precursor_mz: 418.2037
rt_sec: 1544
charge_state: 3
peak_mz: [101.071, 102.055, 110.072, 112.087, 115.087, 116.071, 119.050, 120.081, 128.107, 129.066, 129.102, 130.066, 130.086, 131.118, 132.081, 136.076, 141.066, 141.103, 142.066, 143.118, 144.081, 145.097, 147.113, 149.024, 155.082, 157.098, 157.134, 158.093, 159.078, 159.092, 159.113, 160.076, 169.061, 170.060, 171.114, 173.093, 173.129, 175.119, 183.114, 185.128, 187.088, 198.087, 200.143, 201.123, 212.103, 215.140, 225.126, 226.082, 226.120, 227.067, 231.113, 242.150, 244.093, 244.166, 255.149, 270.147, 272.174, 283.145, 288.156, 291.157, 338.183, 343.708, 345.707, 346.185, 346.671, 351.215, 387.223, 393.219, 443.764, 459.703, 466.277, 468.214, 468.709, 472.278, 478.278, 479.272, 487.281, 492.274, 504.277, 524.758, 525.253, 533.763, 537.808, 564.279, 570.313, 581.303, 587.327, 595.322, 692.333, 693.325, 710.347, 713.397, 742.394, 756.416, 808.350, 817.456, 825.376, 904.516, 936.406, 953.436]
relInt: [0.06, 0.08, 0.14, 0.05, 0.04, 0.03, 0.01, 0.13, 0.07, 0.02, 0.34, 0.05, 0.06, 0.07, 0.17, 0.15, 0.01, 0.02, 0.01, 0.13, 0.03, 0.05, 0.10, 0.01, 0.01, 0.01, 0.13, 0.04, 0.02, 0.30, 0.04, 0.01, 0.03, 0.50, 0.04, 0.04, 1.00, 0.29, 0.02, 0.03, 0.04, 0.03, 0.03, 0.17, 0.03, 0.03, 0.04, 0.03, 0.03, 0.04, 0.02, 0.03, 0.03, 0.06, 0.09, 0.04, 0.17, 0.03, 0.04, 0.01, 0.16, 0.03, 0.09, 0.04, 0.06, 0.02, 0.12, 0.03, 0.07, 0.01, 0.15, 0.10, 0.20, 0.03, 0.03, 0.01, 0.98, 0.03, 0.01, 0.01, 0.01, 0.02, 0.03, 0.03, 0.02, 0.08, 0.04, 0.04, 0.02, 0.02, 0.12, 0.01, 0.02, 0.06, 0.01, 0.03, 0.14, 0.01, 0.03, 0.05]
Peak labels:
m/z 101.07: imm Q
m/z 102.06: imm E
m/z 112.09: imm R-17
m/z 136.08: imm Y
m/z 158.09: y1-17
m/z 159.09: imm W
m/z 175.12: y1
m/z 272.17: a2
m/z 291.16: y4^2
m/z 338.18: y2
m/z 346.67: y5-18^2
m/z 466.28: y3
m/z 468.21: y7-18^2
m/z 468.71: y7-17^2
m/z 524.76: y8-18^2
m/z 533.76: y8^2
m/z 564.28: y4-17
m/z 581.30: y4
m/z 692.33: y5-18
m/z 693.33: y5-17
m/z 710.35: y5
m/z 808.35: y6-17
m/z 825.38: y6
m/z 936.41: y7-17
m/z 953.44: y7
First choice: WIQDEDKYR
Probability: 99%
Next best: none found
Theoretical neutral mass: 1251.5884 Da; Error: +0.7 ppm; Cleavages seen: 8 of 8; Precursor neutral mass: 1251.589 Da; Residues the ladder does not order: none

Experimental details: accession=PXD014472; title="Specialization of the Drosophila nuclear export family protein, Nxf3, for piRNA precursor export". Origin (species): Drosophila melanogaster. The sample: strain: w1118; material: ovary; genotype: wild type (control); time: 3-5 days old; treatment: Nxf3 immunoprecipitation; extract: anti-Nxf3 immunoprecipitate, on-bead trypsin digest. Protease for the digest: trypsin. Setup: Q Exactive HF, HCD.